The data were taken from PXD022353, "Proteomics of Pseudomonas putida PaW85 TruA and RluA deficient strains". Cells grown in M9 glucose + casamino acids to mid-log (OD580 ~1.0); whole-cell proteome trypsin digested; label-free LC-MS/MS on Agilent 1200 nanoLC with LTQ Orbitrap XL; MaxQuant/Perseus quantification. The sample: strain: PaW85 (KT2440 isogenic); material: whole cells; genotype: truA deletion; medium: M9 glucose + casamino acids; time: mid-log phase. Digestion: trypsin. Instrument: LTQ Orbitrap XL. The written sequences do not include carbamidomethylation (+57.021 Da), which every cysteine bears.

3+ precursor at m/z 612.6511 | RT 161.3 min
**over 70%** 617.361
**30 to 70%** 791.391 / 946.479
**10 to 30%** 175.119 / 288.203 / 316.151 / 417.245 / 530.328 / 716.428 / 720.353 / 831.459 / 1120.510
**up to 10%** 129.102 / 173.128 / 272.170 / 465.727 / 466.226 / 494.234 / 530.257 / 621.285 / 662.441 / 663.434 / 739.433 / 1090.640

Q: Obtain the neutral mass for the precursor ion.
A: It is 1834.931 Da, since (m/z − 1.00728) × 3 gives that value.

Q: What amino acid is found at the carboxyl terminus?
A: R, arginine.

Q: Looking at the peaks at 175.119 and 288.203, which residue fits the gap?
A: Taking the difference yields 113.084, in agreement with leucine or isoleucine (L/I), residue mass 113.084.

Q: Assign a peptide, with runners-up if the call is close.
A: KFDETVAVDDVSLEIR (99%)

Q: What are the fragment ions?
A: 175.119 y1, 288.203 y2, 417.245 y3, 530.328 y4, 617.361 y5, 716.428 y6, 831.459 y7, 946.479 y8, 621.285 b5, 720.353 b6, 791.391 b7, 1120.510 b10

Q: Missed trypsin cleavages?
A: Yes: after K1 (1 in all).

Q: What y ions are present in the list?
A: y1, y2, y3, y4, y5, y6, y7 and y8.